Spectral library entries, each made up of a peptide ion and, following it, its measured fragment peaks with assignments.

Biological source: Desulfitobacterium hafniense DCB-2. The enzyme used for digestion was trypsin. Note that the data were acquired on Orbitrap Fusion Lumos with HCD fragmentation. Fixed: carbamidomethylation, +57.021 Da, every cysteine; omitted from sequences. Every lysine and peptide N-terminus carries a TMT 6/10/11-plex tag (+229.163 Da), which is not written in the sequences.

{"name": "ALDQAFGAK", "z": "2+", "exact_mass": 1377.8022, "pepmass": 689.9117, "peakList": [[110.072,310],[120.081,124,"imm. F"],[136.076,100],[155.858,55],[173.150,84],[175.120,292],[176.160,70],[176.166,49],[178.251,463],[186.154,50],[188.160,73],[209.679,50],[229.168,54],[230.171,999,"intact tag"],[230.177,85],[273.214,171,"a1"],[280.167,102],[292.136,50],[301.209,280,"b1"],[317.203,60],[343.255,81],[360.193,52],[376.278,263,"y1"],[414.294,105,"b2"],[418.252,111],[445.308,62],[447.314,80,"y2"],[504.338,219,"y3"],[512.169,60],[529.322,630,"b3"],[531.337,76],[546.353,72],[558.837,48],[601.371,58],[614.375,94],[632.385,99],[633.389,144],[651.406,189,"y4"],[657.380,238,"b4"],[683.720,100],[722.445,84,"y5"],[724.896,71],[728.419,182,"b5"],[741.451,103],[742.455,139],[769.441,120],[775.724,51],[789.417,61],[792.467,51],[798.422,71],[833.476,119,"y6-NH3"],[847.494,94,"a6"],[850.505,150,"y6"],[875.490,112,"b6"],[932.508,116,"b7"],[947.516,65,"y7-H2O"],[956.016,64],[965.532,105,"y7"],[1003.541,84,"b8"],[1021.557,58],[1078.617,119,"y8"],[1149.655,92],[1220.691,236],[1223.696,241]]}
Confidence: almost certain, 99%

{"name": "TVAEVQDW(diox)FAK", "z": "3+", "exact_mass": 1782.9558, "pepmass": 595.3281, "peakList": [[101.071,42,"imm. Q"],[102.055,20,"imm. E"],[120.081,144,"imm. F"],[133.061,15],[146.061,116],[173.072,14],[173.150,19],[174.056,293],[178.251,12],[183.114,21],[191.082,16],[201.088,13,"int. AE"],[202.051,86],[226.083,24],[227.067,43],[228.135,31,"int. VQ"],[230.171,145,"intact tag"],[243.110,18],[244.094,52,"int. QD"],[275.119,25],[303.114,30],[303.225,20,"a1"],[331.220,99,"b1"],[334.105,41,"int. DW(diox)"],[343.163,17,"int. VQD"],[376.278,381,"y1"],[386.262,13],[402.294,39,"a2"],[412.278,16,"b2-H2O"],[417.143,16],[430.289,180,"b2"],[444.154,13],[445.138,28],[446.312,16],[447.315,636,"y2"],[462.164,15,"int. QDW(diox)"],[473.331,33,"a3"],[501.326,307,"b3"],[519.269,20,"y6-H2O^2"],[602.375,145,"a4"],[629.367,19],[630.369,999,"b4"],[683.433,20],[701.443,61,"a5"],[711.428,15,"b5-H2O"],[729.438,278,"b5"],[746.465,20],[795.428,41,"y4-NH3"],[812.454,75,"y4"],[829.502,16,"a6"],[857.497,70,"b6"],[909.471,15,"y5-H2O"],[927.482,137,"y5"],[954.514,13,"b7-H2O"],[955.506,18,"b7-NH3"],[971.538,14],[972.525,113,"b7"],[989.551,84],[1038.517,28,"y6-NH3"],[1055.541,14,"y6"],[1163.602,16],[1173.569,14,"b8-NH3"],[1190.594,24,"b8"],[1191.598,27,"b8+i"]]}
Confidence: highly likely, 90%

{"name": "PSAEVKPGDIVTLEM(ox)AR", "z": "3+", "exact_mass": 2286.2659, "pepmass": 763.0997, "peakList": [[158.093,81,"y1-NH3"],[175.120,238,"y1"],[178.253,156],[186.154,56],[188.160,95],[229.131,48,"y2-NH3"],[230.171,812,"intact tag"],[246.157,121,"y2"],[270.110,94,"int. PGD"],[312.168,66],[329.195,165,"y3-CH4SO"],[355.199,60],[383.195,57,"int. PGDI"],[386.262,91,"a2"],[414.257,92,"b2"],[457.300,53,"a3"],[485.295,97,"b3"],[521.839,103],[535.837,418,"b6^2"],[586.343,70,"a4"],[614.338,283,"b4"],[670.388,588,"b9^2"],[672.370,87,"y6-CH4SO"],[685.411,72,"a5"],[713.087,77],[713.412,175,"b5"],[713.756,104],[726.930,161,"b10^2"],[727.432,167,"b10^2+i"],[730.433,113],[741.767,574,"prec-CH4SO^3"],[742.101,999,"prec-CH4SO^3+i"],[755.948,48],[771.439,89,"y7-CH4SO"],[776.465,165,"b11^2"],[805.482,78],[805.983,97],[817.984,95,"b12-H2O^2"],[818.485,123,"b12-H2O^2+i"],[826.989,117,"b12^2"],[841.502,70],[883.531,56,"b13^2"],[884.031,79,"b13^2+i"],[884.524,417,"y8-CH4SO"],[912.540,97],[913.540,144],[915.547,106],[916.548,112],[948.052,78,"b14^2"],[949.534,65],[990.570,60],[997.564,106],[998.065,163],[999.551,57,"y9-CH4SO"],[1024.576,79],[1033.083,173],[1033.583,406],[1056.574,72,"y10-CH4SO"],[1065.582,48],[1153.625,616,"y11-CH4SO"],[1181.643,49],[1182.642,78],[1184.649,52],[1217.624,48,"y11"]]}
Confidence: almost certain, 99%